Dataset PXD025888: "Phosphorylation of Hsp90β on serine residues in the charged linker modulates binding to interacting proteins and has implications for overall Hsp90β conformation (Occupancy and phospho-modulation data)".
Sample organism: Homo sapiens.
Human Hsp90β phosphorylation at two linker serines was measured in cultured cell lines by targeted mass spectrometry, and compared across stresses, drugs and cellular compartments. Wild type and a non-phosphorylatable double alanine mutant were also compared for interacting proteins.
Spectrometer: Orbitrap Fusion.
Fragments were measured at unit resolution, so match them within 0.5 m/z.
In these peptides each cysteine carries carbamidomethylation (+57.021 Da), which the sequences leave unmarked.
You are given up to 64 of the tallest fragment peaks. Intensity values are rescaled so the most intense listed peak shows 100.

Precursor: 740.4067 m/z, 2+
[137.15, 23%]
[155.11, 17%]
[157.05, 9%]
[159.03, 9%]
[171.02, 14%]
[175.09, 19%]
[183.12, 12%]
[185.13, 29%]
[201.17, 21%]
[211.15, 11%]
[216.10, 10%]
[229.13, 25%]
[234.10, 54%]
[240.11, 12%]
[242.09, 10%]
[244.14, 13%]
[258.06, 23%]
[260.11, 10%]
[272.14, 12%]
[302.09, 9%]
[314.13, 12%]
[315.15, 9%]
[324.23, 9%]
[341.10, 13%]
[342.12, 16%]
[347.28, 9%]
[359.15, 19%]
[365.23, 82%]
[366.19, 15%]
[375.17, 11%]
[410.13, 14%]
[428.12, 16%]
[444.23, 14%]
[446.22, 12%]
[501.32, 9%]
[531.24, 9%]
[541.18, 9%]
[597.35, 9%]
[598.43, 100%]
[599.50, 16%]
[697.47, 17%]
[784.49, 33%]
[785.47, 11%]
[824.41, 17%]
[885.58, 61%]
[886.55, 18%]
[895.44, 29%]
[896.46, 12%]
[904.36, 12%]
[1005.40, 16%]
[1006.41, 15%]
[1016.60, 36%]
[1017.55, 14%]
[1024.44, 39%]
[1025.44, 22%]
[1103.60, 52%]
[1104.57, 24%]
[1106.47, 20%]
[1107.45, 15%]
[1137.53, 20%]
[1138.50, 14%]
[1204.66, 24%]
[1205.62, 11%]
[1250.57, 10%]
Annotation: 137.15: y1-H2O, 155.11: y1, 157.05: b2-H2O, 175.09: b2, 258.06: b3-H2O, 347.28: y3-H2O, 359.15: b4-H2O, 365.23: y3, 366.19: y3 isotope, 446.22: b5-H2O, 501.32: y4, 598.43: y5, 599.50: y5 isotope, 697.47: y6, 784.49: y7, 785.47: y7 isotope, 885.58: y8, 886.55: y8 isotope, 1016.60: y9, 1017.55: y9 isotope, 1103.60: y10, 1104.57: y10 isotope, 1204.66: y11, 1205.62: y11 isotope
Ranking: {"SSTTSMTSVPK(+8)PLK(+8)": 0.99}
Mods: a heavy SILAC label on K11 and a heavy SILAC label on K14 | Monoisotopic mass: 1478.7985 Da | Backbone bonds with an ion: 11 of 13 | Source protein: 26S proteasome non-ATPase regulatory subunit 2 (PSMD2, Q13200) | Order taken from the database: P12-L13